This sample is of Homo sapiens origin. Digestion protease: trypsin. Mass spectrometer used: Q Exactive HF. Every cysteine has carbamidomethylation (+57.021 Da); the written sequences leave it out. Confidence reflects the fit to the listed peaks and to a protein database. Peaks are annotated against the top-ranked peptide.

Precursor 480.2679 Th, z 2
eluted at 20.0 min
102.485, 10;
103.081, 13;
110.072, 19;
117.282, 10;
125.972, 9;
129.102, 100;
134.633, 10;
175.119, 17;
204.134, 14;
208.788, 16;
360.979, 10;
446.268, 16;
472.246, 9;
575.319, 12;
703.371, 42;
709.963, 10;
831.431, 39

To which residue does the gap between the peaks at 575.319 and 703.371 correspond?
It works out to 128.052, which fits glutamine (Q) (residue mass 128.059).

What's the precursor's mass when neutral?
958.521 Da, which is the difference m/z − 1.00728 multiplied by 2.

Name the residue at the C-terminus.
Arginine, symbol R.

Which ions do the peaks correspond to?
ion	m/z
y6	703.371
y7	831.431
y1	175.119
y4	446.268
y5	575.319

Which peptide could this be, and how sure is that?
KQQESLAR, probability 0.99